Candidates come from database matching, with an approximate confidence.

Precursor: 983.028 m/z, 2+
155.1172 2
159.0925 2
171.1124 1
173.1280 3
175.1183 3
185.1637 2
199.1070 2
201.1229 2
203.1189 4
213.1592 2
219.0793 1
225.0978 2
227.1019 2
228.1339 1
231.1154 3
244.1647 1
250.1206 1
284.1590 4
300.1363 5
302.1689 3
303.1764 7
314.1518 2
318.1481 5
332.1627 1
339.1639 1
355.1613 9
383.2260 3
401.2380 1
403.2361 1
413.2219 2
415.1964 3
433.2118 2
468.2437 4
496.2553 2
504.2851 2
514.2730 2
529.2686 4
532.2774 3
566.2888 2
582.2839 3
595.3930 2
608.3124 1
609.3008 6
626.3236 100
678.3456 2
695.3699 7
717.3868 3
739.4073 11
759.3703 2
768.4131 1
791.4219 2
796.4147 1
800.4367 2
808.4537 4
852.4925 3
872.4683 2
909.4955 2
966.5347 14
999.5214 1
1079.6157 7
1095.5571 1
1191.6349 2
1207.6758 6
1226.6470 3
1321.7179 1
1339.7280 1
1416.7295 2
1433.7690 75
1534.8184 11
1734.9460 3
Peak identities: [(626.3236, "y5"), (1433.7690, "y12"), (966.5347, "y8"), (739.4073, "y6"), (1534.8184, "y13"), (355.1613, "internal PEQ"), (1079.6157, "y9"), (303.1764, "y2"), (695.3699, "internal PEQINL"), (1207.6758, "y10"), (609.3008, "y5-NH3"), (300.1363, "b3-H2O"), (318.1481, "b3"), (468.2437, "internal PEQI"), (284.1590, "internal SLT-H2O"), (529.2686, "y4"), (203.1189, "a2"), (415.1964, "y3-NH3"), (1734.9460, "y15"), (852.4925, "y7"), (231.1154, "b2"), (173.1280, "internal SL-CO"), (1226.6470, "b11"), (582.2839, "internal PEQIN"), (175.1183, "y1"), (302.1689, "internal SLT"), (532.2774, "b5"), (717.3868, "y12 2+"), (201.1229, "internal SL"), (514.2730, "b5-H2O"), (227.1019, "internal PE"), (413.2219, "b4-H2O"), (433.2118, "internal MSLT"), (314.1518, "internal MSL-H2O"), (504.2851, "a5"), (199.1070, "internal TP"), (1321.7179, "b12-H2O"), (332.1627, "internal MSL"), (219.0793, "internal MS"), (1339.7280, "b12"), (228.1339, "internal IN"), (608.3124, "y5-H2O"), (1095.5571, "b10-H2O"), (171.1124, "internal TP-CO"), (999.5214, "b9")]
What it could be:
* VMSLTPEQINLLPPEQR | 0.99
Elemental formula: C86H145N23O27S | Theoretical neutral mass: 1964.0401 Da | Share of listed intensity explained: 88% | Bonds covered: 13 of 16 | Neutral mass: 1964.041 Da | Order not shown by the fragments: V1-M2, P6-E7, P14-E15

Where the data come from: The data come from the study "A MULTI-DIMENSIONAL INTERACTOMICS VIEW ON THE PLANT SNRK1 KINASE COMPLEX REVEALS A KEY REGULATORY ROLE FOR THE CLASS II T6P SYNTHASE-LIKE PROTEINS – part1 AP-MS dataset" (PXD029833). Source species: Arabidopsis thaliana. Protease: trypsin.